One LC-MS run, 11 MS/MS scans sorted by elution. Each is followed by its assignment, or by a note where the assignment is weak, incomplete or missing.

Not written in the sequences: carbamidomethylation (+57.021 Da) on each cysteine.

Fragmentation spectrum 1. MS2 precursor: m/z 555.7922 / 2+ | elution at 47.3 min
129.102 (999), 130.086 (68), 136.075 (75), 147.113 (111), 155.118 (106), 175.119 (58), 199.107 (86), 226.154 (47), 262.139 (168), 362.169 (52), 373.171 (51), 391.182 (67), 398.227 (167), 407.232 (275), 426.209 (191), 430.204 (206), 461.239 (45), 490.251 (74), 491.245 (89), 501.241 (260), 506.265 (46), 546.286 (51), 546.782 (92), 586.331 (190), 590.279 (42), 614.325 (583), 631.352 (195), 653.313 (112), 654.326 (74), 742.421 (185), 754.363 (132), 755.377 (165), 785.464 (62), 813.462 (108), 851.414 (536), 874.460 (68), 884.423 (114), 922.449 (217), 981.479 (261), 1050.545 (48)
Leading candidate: KPETGGFFAR via the M+1 peak (confidence 0.90)
Neutral mass: 1109.570 Da (M+1 peak)
What each peak is: y1 at 175.119; b2 at 226.154; y9(2+) at 491.245; precursor-H2O(2+) at 546.286; precursor-NH3(2+) at 546.782; y6 at 654.326; y7 at 755.377; y8 at 884.423; y9 at 981.479

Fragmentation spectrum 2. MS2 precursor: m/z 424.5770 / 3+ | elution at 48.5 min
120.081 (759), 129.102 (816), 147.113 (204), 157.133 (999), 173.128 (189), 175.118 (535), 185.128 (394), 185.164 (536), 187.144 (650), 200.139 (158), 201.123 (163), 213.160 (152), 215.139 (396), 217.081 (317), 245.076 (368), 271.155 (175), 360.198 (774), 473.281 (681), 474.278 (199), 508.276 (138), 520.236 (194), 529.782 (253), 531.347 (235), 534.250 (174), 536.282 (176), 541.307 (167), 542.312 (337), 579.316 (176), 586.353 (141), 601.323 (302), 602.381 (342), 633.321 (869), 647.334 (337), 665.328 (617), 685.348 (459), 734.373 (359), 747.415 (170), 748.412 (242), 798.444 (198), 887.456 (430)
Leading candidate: IAAKGDELLANR via the M+1 peak (confidence 0.99)
Neutral mass: 1270.709 Da (M+1 peak)
What each peak is: a2 at 157.133; y1 at 175.118; b2 at 185.128; y3 at 360.198; y4 at 473.281; y9(2+) at 508.276; y11(2+) at 579.316; b7 at 685.348; y8 at 887.456

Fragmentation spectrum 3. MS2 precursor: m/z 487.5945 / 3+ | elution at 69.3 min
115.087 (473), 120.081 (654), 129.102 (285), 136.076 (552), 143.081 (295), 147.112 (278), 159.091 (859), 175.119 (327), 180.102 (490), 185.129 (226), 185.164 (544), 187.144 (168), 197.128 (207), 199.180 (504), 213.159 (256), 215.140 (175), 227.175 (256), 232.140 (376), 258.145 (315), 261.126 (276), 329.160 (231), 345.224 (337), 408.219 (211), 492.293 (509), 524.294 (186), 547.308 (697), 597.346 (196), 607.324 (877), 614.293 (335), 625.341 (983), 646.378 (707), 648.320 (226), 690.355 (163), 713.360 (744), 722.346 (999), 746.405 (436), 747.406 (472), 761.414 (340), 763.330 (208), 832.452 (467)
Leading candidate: AARPAGTIDDFIGR via the M+1 peak (confidence 0.99)
Neutral mass: 1459.762 Da (M+1 peak)
What each peak is: a2 at 115.087; F immonium at 120.081; b2 at 143.081; y1 at 175.119; y2 at 232.140; y3 at 345.224; y4 at 492.293; b6 at 524.294; a7 at 597.346; y5 at 607.324; b7 at 625.341; y6 at 722.346

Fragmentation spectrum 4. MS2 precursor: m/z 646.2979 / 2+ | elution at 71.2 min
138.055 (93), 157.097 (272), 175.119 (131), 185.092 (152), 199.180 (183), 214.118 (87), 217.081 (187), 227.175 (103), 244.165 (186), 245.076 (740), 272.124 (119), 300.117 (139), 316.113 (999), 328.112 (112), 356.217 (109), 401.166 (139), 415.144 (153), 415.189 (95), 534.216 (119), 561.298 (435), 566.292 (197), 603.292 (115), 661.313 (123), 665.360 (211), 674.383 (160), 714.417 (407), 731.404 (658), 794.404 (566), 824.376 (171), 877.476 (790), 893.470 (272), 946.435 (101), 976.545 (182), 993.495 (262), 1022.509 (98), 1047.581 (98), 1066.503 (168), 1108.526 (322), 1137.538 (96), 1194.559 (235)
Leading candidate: AAAMNGWIDGER via the M+1 peak (confidence 0.40); else GVGGGAGGGSSRCGR (confidence 0.10)
More than one peptide fits the precursor and some of the fragments.
Neutral mass: 1290.581 Da (M+1 peak)
What each peak is for the leading candidate: y1 at 175.119; b3 at 214.118; y8 at 946.435

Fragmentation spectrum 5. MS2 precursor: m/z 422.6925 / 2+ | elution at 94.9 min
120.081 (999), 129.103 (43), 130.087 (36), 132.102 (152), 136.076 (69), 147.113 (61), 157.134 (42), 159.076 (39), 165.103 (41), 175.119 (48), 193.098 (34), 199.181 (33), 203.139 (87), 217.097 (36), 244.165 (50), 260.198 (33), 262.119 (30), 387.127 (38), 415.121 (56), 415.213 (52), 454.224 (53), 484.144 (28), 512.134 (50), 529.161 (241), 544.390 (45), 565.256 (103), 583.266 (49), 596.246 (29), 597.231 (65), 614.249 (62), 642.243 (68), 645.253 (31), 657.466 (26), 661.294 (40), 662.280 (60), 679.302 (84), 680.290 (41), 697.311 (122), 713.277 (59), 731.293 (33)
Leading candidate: FNEGGLAI, carrying an aluminium ion in place of three protons (+23.958 Da) at an undetermined site (confidence 0.90)
Neutral mass: 843.370 Da
What each peak is: F immonium at 120.081; y1 at 132.102; y2 at 203.139; b2 at 262.119; a3 at 387.127; b3 at 415.121; b5-NH3 at 512.134; b5 at 529.161; y6-H2O at 565.256; y6 at 583.266; a6 at 614.249; b6 at 642.243; y7-H2O at 679.302; y7-NH3 at 680.290; y7 at 697.311; b7 at 713.277

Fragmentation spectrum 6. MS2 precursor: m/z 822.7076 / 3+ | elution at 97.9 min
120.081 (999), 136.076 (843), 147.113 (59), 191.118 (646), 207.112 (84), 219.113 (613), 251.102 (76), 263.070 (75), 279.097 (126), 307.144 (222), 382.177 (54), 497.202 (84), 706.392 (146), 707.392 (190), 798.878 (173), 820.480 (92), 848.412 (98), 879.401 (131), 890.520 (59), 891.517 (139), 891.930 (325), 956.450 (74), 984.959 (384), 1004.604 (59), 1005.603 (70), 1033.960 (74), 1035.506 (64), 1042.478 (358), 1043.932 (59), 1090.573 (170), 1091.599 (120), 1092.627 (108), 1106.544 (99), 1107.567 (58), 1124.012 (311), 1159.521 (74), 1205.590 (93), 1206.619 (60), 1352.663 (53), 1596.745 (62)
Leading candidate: FAYDGESVDEFVARPQFAECK via the M+1 peak (confidence 0.99)
Neutral mass: 2465.101 Da (M+1 peak)
What each peak is: F immonium at 120.081; Y immonium at 136.076; y1 at 147.113; a2 at 191.118; b2 at 219.113; YD-CO internal at 251.102; YD internal at 279.097; y2 at 307.144; b3 at 382.177; b4 at 497.202; y13(2+) at 798.878; y14(2+) at 848.412; y7 at 879.401; y15(2+) at 891.930; y16(2+) at 956.450; y17(2+) at 984.959; y18-NH3(2+) at 1033.960; y8 at 1035.506; y18(2+) at 1042.478; y9 at 1106.544; y19(2+) at 1124.012; y20(2+) at 1159.521; y11 at 1352.663; y13 at 1596.745

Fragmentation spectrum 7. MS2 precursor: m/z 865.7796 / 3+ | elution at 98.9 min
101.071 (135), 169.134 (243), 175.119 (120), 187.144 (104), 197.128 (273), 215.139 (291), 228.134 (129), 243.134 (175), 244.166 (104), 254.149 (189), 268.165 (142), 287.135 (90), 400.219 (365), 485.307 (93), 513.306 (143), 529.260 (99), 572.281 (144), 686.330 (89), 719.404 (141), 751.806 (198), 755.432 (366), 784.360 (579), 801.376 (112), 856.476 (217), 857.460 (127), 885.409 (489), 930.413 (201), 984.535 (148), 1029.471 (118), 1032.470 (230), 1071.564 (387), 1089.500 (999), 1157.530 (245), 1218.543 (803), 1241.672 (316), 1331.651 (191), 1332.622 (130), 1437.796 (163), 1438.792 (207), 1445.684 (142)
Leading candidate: IETAGDVDEVQPVGISQTPIAETPK via the M+1 peak (confidence 0.99)
Neutral mass: 2594.317 Da (M+1 peak)
What each peak is: Q immonium at 101.071; a2 at 215.139; b2 at 243.134; y2 at 244.166; PVG internal at 254.149; b7 at 686.330; y14(2+) at 719.404; y7 at 755.432; y8 at 856.476; b9 at 930.413; y9 at 984.535; b10 at 1029.471; y10 at 1071.564; b11 at 1157.530; y12 at 1241.672; y14 at 1437.796; y14 iso1 at 1438.792

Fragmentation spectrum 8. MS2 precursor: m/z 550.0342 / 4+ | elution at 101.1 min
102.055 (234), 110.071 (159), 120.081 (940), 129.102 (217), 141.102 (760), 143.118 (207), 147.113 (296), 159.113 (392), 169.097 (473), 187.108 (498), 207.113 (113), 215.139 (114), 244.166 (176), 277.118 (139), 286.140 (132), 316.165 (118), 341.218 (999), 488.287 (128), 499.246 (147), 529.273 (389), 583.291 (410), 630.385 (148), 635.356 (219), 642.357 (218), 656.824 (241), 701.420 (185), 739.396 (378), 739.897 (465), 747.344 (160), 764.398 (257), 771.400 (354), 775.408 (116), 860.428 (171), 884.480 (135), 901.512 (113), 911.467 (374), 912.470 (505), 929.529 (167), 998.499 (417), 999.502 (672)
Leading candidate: VRGDTIELFPAHLEDAAWR via the M+1 peak (confidence 0.90)
Neutral mass: 2196.108 Da (M+1 peak)
What each peak is: E immonium at 102.055; H immonium at 110.071; b2-NH3(2+) at 120.081; FPA internal at 316.165; y8(2+) at 499.246; b5 at 529.273; y10(2+) at 583.291; b6 at 642.357; y11(2+) at 656.824; y6 at 747.344; b7 at 771.400; y7 at 860.428; b8 at 884.480

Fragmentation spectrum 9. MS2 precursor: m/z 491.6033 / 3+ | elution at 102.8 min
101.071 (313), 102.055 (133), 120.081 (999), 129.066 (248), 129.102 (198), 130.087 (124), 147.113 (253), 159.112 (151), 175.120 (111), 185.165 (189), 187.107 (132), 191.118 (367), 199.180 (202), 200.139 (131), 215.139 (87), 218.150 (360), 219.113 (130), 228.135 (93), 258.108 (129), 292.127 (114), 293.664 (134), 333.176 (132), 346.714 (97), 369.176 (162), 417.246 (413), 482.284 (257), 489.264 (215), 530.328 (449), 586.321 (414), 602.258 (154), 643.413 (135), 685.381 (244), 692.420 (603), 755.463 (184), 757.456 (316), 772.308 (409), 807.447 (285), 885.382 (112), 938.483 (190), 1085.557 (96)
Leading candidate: GAELCAINILAQAK via the M+1 peak (confidence 0.99)
Neutral mass: 1471.788 Da (M+1 peak)
What each peak is: a2 at 101.071; E immonium at 102.055; b2 at 129.066; y1-H2O at 129.102; y1-NH3 at 130.087; y1 at 147.113; y2-H2O at 200.139; y2 at 218.150; b3 at 258.108; y4 at 417.246; y5 at 530.328; b6 at 602.258; y6 at 643.413; y7 at 757.456

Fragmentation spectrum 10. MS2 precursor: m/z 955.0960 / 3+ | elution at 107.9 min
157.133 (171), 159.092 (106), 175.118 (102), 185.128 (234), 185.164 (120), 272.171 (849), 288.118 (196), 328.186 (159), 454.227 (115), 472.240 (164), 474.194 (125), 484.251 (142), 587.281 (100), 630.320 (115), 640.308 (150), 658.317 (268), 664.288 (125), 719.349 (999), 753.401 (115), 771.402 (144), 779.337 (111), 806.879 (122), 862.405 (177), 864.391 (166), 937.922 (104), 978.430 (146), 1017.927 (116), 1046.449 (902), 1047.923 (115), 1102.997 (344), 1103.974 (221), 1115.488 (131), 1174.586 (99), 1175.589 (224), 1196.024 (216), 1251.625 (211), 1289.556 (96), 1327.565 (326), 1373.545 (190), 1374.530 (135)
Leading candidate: LATGEWIGCFGLTEPDHGSDPGSMATR via the M+1 peak (confidence 0.99)
Neutral mass: 2862.266 Da (M+1 peak)
What each peak is: a2 at 157.133; W immonium at 159.092; y1 at 175.118; b2 at 185.128; TGE internal at 288.118; b5-H2O at 454.227; b5 at 472.240; a6 at 630.320; b6-H2O at 640.308; b6 at 658.317; y13(2+) at 664.288; y7 at 719.349; b7-H2O at 753.401; b7 at 771.402; y15(2+) at 779.337; y17(2+) at 864.391; y18(2+) at 937.922; y10 at 978.430; y19(2+) at 1017.927; y20(2+) at 1046.449; y21(2+) at 1102.997; y11 at 1115.488; y22(2+) at 1196.024; y13 at 1327.565

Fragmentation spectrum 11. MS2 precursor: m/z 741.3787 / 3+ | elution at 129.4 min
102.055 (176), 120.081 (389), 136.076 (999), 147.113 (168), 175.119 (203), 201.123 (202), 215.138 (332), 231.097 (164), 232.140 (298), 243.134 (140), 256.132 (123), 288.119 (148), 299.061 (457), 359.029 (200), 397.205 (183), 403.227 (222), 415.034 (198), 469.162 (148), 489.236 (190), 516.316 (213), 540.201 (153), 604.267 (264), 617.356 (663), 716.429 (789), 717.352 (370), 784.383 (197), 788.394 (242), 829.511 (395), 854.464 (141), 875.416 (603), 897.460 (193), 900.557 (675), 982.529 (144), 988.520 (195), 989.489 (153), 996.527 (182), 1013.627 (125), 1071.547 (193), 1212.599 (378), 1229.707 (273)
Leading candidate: EITAIELTEAYISAIDAAN[+0.9840]GR (confidence 0.95)
Mass error: +1.3 ppm
Neutral mass: 2221.114 Da
What each peak is: a1 at 102.055; Y immonium at 136.076; y1 at 175.119; a2 at 215.138; y2 at 232.140; b2 at 243.134; b4-H2O at 397.205; y5 at 489.236; y6 at 604.267; y7 at 717.352; y8 at 788.394; y9 at 875.416; y10 at 988.520; b10 at 1071.547

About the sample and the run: Enzyme used for proteolysis: trypsin. Mass spectrometer Orbitrap Exploris 480, fragmentation HCD.